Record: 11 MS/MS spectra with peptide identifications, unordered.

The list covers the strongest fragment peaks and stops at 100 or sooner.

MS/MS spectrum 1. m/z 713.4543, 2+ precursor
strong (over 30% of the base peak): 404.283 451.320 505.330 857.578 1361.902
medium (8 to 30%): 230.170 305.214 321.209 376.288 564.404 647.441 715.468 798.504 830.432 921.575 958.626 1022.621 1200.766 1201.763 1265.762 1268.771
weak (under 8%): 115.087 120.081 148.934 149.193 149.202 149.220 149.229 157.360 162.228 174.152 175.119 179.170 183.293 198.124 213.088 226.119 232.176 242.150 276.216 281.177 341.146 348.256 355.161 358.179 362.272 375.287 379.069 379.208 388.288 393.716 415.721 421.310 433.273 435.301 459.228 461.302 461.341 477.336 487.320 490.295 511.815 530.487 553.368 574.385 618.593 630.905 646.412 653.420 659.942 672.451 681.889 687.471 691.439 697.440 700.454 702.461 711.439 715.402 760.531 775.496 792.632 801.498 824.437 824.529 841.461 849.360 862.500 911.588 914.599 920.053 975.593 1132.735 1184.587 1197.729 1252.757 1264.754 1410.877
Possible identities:
1. [TMTpro]-VTPLM[Oxidation]IK[TMTpro] [0.85]
2. [TMTpro]-VTPIM[Oxidation]LK[TMTpro] [0.15]
Identified fragments, taking the likeliest candidate:
305.214 intact tag
358.179 int(PLM[Oxidation])
376.288 a1
404.283 b1
451.320 y1
459.228 int(TPLM[Oxidation])
477.336 a2
487.320 b2-18
505.330 b2
511.815 y6^2
564.404 y2
574.385 a3
647.441 y3-64
687.471 a4
711.439 y3
715.468 b4
798.504 b5-64
824.529 y4
857.578 y5-64
862.500 b5
911.588 b6-64
921.575 y5
958.626 y6-64
975.593 b6
1022.621 y6

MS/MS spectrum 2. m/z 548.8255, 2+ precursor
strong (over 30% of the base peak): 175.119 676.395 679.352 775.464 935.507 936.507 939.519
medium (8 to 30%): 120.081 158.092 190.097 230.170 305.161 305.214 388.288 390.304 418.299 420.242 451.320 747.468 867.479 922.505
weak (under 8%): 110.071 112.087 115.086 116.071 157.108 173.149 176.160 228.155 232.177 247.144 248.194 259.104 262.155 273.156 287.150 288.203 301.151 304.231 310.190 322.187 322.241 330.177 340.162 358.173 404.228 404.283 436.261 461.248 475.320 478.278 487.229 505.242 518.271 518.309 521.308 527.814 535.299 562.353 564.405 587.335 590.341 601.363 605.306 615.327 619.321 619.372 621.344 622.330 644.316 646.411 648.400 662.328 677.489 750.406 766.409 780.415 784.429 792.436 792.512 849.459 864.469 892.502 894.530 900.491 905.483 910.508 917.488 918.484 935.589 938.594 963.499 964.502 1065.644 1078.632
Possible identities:
1. [TMTpro]-IGSGGVFR [0.99]
Identified fragments:
112.087 immonium R-17
120.081 immonium F
157.108 y1-18
158.092 y1-17
175.119 y1
259.104 int(GSGG)
301.151 int(SGGV)
305.161 y2-17
305.214 intact tag
322.187 y2
390.304 a1
404.228 y3-17
418.299 b1
461.248 y4-17
475.320 b2
478.278 y4
518.271 y5-17
535.299 y5
562.353 b3
601.363 b4-18
605.306 y6-17
619.372 b4
622.330 y6
648.400 a5
662.328 y7-17
676.395 b5
679.352 y7
747.468 a6
775.464 b6

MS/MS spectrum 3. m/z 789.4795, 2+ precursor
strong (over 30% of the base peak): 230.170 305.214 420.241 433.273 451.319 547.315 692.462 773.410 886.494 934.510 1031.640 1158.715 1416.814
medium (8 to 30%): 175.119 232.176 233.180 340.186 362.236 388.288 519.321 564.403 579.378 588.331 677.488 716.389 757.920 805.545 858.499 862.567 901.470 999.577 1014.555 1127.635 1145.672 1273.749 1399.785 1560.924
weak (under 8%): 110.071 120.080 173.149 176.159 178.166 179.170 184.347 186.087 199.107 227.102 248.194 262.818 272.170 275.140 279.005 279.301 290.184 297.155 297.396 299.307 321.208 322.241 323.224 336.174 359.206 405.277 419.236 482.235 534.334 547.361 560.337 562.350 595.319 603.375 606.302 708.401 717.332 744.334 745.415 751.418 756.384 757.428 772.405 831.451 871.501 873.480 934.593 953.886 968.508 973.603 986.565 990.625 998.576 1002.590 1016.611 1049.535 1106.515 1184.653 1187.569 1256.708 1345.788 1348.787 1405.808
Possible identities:
1. [TMTpro]-DPAQGQLLK[TMTpro] [0.99]
Identified fragments:
297.155 int(PAQ)
305.214 intact tag
420.241 b1
451.319 y1
482.235 int(PAQGQ)
560.337 a3
564.403 y2
588.331 b3
595.319 int(PAQGQL)
677.488 y3
716.389 b4
745.415 a5
756.384 b5-17
773.410 b5
805.545 y4
862.567 y5
873.480 a6
901.470 b6
973.603 y6-17
990.625 y6
1014.555 b7
1127.635 b8
1158.715 y8

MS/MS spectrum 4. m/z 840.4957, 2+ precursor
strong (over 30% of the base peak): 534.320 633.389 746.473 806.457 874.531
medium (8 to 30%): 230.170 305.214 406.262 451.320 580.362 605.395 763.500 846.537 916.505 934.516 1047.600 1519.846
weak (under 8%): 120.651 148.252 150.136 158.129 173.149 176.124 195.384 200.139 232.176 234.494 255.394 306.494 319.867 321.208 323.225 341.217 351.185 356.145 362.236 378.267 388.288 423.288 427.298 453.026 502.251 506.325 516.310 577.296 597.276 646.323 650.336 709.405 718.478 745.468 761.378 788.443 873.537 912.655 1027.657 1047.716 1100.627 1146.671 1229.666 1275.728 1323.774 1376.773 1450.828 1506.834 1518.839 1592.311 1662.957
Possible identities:
1. [TMTpro]-TQVLQPEEK[TMTpro] [0.99]
Identified fragments:
305.214 intact tag
341.217 int(QVL)
356.145 int(PEE)
378.267 a1
406.262 b1
451.320 y1
506.325 a2
516.310 b2-18
534.320 b2
580.362 y2
605.395 a3
633.389 b3
709.405 y3
718.478 a4
746.473 b4
788.443 y4-18
806.457 y4
846.537 a5
874.531 b5
916.505 y5-18
934.516 y5
1047.600 y6
1100.627 b7
1146.671 y7
1229.666 b8

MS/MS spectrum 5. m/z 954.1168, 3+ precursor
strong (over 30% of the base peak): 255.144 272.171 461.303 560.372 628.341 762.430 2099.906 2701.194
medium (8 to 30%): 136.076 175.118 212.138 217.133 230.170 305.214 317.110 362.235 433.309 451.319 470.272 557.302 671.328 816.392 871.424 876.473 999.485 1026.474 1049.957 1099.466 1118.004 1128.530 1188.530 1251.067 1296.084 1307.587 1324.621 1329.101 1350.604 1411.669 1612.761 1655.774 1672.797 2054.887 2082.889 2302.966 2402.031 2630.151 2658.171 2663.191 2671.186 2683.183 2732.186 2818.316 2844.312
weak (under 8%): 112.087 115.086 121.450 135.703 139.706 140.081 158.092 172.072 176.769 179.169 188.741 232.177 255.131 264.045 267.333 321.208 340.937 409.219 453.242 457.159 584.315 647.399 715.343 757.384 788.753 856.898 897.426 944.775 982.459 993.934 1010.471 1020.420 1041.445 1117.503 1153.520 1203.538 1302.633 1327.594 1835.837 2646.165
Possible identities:
1. [+304.2071]-GVVSDNC[+45.9877]YPFSGREQNEASPTPR [0.90]
Identified fragments:
112.087 immonium R-17
136.076 immonium Y
158.092 y1-17
175.118 y1
255.144 y2-17
264.045 int(NC[+45.9877])
272.171 y2
305.214 intact tag
317.110 int(SDN)
362.235 b1
433.309 a2
453.242 y4-17
461.303 b2
470.272 y4
557.302 y5
560.372 b3
628.341 y6
647.399 b4
671.328 y12^2
757.384 y7
762.430 b5
871.424 y8
876.473 b6
982.459 y9-17
999.485 y9
1041.445 y18-17^2
1049.957 y18^2
1128.530 y10
1188.530 b8
1324.621 y12-17
1655.774 y15-17
1672.797 y15

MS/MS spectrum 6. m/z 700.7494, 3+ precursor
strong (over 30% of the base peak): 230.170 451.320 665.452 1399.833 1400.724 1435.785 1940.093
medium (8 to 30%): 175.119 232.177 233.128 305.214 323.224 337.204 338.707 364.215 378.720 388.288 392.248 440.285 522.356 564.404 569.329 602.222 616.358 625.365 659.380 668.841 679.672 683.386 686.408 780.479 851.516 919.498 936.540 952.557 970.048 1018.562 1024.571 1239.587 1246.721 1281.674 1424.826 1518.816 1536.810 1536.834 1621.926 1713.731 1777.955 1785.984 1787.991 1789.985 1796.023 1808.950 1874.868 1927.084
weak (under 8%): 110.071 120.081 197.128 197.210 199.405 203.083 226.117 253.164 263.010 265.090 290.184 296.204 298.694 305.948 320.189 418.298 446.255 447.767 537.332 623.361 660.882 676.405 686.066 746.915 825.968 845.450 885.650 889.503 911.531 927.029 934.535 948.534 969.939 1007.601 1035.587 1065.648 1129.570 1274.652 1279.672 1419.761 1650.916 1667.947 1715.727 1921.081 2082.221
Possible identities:
1. [TMTpro]-SQRPYVLTADTLK[TMTpro] [0.99]
Identified fragments:
305.214 intact tag
338.707 b3^2
378.720 b4-17^2
392.248 b1
451.320 y1
564.404 y2
616.358 b8-18^2
625.365 b8^2
659.380 b3-17
660.882 b9^2
665.452 y3
676.405 b3
780.479 y4
851.516 y5
919.498 b5-17
952.557 y6
1007.601 a6
1018.562 b6-17
1035.587 b6
1065.648 y7
1424.826 y10
1435.785 b10
1518.816 b11-18
1536.834 b11

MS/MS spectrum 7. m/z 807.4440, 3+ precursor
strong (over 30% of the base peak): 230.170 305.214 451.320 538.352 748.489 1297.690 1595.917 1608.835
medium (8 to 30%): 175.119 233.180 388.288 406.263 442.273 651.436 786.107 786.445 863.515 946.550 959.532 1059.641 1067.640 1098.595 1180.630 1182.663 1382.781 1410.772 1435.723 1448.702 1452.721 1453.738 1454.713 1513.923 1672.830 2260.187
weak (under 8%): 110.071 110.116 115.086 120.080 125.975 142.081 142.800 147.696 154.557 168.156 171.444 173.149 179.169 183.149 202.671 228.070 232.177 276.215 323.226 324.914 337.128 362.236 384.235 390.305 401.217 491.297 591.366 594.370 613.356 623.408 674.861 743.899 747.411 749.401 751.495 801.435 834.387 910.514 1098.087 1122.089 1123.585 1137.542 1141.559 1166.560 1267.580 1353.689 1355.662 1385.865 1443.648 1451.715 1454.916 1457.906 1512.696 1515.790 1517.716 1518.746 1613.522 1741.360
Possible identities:
1. [TMTpro]-TK[TMTpro]NDDDIM[Oxidation]DPISK[TMTpro] [0.99]
Identified fragments:
305.214 intact tag
406.263 b1
451.320 y1
538.352 y2
651.436 y3
748.489 y4
786.107 p-64^3
801.435 p-18^3
863.515 y5
946.550 y6-64
1059.641 y7-64
1067.640 b4
1182.663 b5
1297.690 b6
1353.689 y9
1382.781 a7
1410.772 b7
1608.835 b9-64
1672.830 b9

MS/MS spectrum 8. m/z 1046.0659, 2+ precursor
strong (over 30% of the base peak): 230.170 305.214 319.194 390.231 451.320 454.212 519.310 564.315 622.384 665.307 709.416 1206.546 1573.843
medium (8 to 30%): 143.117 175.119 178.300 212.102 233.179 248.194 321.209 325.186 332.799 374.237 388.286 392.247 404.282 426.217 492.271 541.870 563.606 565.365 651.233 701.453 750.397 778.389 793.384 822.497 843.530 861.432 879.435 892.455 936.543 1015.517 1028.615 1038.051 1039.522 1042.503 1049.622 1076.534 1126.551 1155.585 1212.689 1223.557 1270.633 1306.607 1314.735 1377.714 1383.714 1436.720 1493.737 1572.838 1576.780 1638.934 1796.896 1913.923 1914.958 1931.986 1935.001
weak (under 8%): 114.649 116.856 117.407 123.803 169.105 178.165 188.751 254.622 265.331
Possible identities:
1. [+304.2071]-C[+45.9877]PNLTYLNLSGNK[+304.2071] [0.90]
Identified fragments:
305.214 intact tag
325.186 int(PNL)
426.217 a1
451.320 y1
454.212 b1
565.365 y2
622.384 y3
665.307 b3
709.416 y4
750.397 a4
778.389 b4
822.497 y5
861.432 b5-18
879.435 b5
936.543 y6
1042.503 b6
1049.622 y7
1155.585 b7
1212.689 y8

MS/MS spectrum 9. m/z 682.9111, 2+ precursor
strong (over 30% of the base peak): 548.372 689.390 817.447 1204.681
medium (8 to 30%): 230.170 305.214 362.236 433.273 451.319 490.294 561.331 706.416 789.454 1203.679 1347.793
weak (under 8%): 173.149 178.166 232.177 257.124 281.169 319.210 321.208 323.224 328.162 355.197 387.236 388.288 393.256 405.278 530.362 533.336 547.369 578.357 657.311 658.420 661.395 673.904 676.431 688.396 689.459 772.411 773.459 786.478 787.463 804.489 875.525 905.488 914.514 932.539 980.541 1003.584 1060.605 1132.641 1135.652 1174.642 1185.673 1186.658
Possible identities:
1. [TMTpro]-GAGAQQPK[TMTpro] [0.99]
Identified fragments:
257.124 int(QQ)
305.214 intact tag
328.162 int(AQQ)
362.236 b1
405.278 a2
433.273 b2
451.319 y1
490.294 b3
530.362 y2-18
533.336 a4
548.372 y2
561.331 b4
658.420 y3-18
661.395 a5
673.904 p-18^2
676.431 y3
689.390 b5
786.478 y4-18
787.463 y4-17
789.454 a6
804.489 y4
817.447 b6
875.525 y5
932.539 y6
1003.584 y7

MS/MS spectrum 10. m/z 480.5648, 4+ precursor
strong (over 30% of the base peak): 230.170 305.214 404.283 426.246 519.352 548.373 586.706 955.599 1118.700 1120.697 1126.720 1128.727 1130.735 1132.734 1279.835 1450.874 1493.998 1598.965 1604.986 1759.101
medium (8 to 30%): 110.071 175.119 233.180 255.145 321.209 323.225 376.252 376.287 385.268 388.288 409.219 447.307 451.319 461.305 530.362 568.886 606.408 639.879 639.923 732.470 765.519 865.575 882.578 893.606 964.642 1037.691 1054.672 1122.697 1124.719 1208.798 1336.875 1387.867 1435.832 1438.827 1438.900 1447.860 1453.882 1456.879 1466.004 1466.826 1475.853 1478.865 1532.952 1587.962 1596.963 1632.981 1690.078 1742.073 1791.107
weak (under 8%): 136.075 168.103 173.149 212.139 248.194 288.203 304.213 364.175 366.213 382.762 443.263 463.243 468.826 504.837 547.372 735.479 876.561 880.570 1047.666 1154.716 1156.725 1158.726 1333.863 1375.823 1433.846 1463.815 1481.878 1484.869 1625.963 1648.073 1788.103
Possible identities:
1. [TMTpro]-AGK[TMTpro]VPK[TMTpro]PGPR [0.90]
Identified fragments:
175.119 y1
255.145 y2-17
305.214 intact tag
376.252 b1
409.219 y4-17
426.246 y4
735.479 y8-17^2
865.575 b3
955.599 y6
964.642 b4
1054.672 y7
1466.004 a6
1493.998 b6
1648.073 b8

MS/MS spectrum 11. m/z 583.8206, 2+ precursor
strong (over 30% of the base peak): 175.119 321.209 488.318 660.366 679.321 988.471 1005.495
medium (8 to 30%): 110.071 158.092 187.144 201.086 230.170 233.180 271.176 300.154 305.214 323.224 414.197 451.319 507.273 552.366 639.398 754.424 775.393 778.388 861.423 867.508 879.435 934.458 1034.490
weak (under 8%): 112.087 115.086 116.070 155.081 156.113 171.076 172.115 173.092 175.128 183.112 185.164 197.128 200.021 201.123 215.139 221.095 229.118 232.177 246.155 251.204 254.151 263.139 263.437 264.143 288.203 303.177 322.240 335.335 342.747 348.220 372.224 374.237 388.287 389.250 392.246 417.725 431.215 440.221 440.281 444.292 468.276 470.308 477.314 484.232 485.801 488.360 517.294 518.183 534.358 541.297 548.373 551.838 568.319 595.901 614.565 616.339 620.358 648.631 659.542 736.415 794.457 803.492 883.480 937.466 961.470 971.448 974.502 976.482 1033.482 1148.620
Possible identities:
1. [TMTpro]-SDGDVTLR [0.99]
Identified fragments:
112.087 immonium R-17
158.092 y1-17
175.119 y1
183.112 int(VT-18)
187.144 int(TL-28)
197.128 int(TL-18)
201.123 int(VT)
215.139 int(TL)
271.176 y2-17
288.203 y2
305.214 intact tag
372.224 y3-17
389.250 y3
392.246 b1
470.308 y4-18
488.318 y4
507.273 b2
660.366 y6
679.321 b4
775.393 y7
778.388 b5
861.423 b6-18
879.435 b6
974.502 b7-18

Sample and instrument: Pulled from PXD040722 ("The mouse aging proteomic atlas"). The sample was prepared from Mus musculus. The protein sample was treated with trypsin for digestion. Measurements were performed with Orbitrap Fusion Lumos as the instrument.